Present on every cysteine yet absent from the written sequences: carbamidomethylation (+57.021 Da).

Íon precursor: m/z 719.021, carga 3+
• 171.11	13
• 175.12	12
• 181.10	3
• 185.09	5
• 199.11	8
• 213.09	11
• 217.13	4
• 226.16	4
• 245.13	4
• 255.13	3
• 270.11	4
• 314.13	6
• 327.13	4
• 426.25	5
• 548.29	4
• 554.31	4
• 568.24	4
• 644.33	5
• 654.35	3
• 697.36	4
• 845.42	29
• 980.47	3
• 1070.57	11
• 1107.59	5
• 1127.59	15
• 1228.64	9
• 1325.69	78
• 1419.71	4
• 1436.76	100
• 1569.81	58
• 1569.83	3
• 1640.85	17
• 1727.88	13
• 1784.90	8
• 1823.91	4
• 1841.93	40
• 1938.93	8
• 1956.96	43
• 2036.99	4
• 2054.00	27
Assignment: TPDGGSAPFPTGPKPAEMIER
Probability: 0.99
PTMs: none
Chemical formula: C94H147N25O31S
Share of listed intensity explained: 77%
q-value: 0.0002
From protein: Inosamine-phosphate amidinotransferase 1 (strB1, A0ABY3ZDF8)
Location: 43-63
Measured neutral mass: 2154.041 Da
Residues the ladder does not order: P8-F9, P13-K14, P15-E17, M18-E20
Labelled peaks:
175.12 y1
548.29 y4
845.42 y7
1070.57 y9
1127.59 y10
1228.64 y11
1325.69 y12
1569.81 y14
1640.85 y15
1727.88 y16
1784.90 y17
1841.93 y18
1956.96 y19
2054.00 y20
199.11 b2
314.13 b3
654.35 y12-H2O^2
1823.91 y18-H2O
1938.93 y19-H2O
2036.99 y20-NH3
181.10 b2-H2O
568.24 b7-H2O
171.11 a2
185.09 PD-CO internal
213.09 PD internal
217.13 PF-CO internal
226.16 PK internal
245.13 PF internal
270.11 PDG internal
327.13 PDGG internal

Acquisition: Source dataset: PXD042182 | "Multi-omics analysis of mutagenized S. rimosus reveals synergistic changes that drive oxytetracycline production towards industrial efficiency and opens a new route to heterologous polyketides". Species of origin: Streptomyces rimosus subsp. rimosus. The digestion used trypsin. Spectrometer: Q Exactive HF. Where isotope peaks gave a fragment's charge, it was converted to its singly charged m/z.